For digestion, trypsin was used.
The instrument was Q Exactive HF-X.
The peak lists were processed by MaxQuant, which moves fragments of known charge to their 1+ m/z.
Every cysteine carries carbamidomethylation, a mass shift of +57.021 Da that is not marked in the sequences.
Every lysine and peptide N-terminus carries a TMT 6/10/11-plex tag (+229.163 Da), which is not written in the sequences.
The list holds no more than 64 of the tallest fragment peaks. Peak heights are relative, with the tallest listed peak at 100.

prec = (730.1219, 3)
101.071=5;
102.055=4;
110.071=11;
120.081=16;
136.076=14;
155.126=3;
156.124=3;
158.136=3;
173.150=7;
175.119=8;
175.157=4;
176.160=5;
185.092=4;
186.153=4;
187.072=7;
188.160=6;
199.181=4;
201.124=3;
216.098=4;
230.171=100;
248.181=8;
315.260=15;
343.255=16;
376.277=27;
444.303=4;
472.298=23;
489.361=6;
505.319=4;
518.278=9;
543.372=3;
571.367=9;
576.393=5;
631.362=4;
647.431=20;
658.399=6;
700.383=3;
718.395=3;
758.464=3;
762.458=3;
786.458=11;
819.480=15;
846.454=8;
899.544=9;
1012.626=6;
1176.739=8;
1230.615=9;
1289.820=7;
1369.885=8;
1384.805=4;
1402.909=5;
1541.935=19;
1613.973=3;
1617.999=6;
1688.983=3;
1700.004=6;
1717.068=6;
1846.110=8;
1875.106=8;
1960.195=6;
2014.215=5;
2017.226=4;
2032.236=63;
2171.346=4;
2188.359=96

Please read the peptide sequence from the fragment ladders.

With m/z 730.1219 and charge 3+, the precursor has a neutral mass of 2187.344 Da.

y series, reading in from the C-terminus, initial value water plus a proton (19.018):
y1 376.277: +357.259 = K(+229.16)
y2 489.361: +113.084 = L/I
y3 576.393: +87.032 = S
y4 647.431: +71.038 = A
y5 762.458: +115.027 = D
y6 819.480: +57.022 = G
y7 1176.739: +357.259 = K(+229.16)
y8 1289.820: +113.081 = L/I
y9 1402.909: +113.089 = L/I
y11 1617.999: +215.090 = possibly N + T, or Q + S (order not shown)
y12 1717.068: +99.069 = V
y13 1846.110: +129.042 = E
Last y -> MH+ (whole peptide): 342.24 = L/I with the terminal +229.16

From a start of one proton (1.007), the b ions read from the N-terminal end:
b1 343.255: +342.248 = L/I with the terminal +229.16
b2 472.298: +129.043 = E
b3 571.367: +99.069 = V
b4 658.399: +87.032 = S
b5 786.458: +128.059 = Q
b6 899.544: +113.086 = L/I
b7 1012.626: +113.082 = L/I
b8 1369.885: +357.259 = K(+229.16)
b10 1541.935: +172.050 = possibly D + G (order not shown)
b12 1700.004: +158.069 = possibly A + S, or G + T (order not shown)
What remains between the final b ion and the whole peptide (MH+, less water)? 470.34 = possibly K(+229.16) + L/I (order not shown)

The matched sequence, IEVSQLLKGDASLK, has a theoretical mass of 2187.345 Da. The masses do not tell L from I, so that choice is not read from the ladders.

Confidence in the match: 99%
Annotation: 101.071 is imm. Q | 102.055 is imm. E | 230.171 is tag ion | 315.260 is a1 | 343.255 is b1 | 376.277 is y1 | 444.303 is a2 | 472.298 is b2 | 489.361 is y2 | 543.372 is a3 | 571.367 is b3 | 576.393 is y3 | 647.431 is y4 | 658.399 is b4 | 758.464 is a5 | 762.458 is y5 | 786.458 is b5 | 819.480 is y6 | 899.544 is b6 | 1012.626 is b7 | 1176.739 is y7 | 1289.820 is y8 | 1369.885 is b8 | 1402.909 is y9 | 1541.935 is b10 | 1617.999 is y11 | 1700.004 is b12 | 1717.068 is y12 | 1846.110 is y13 | 2188.359 is parent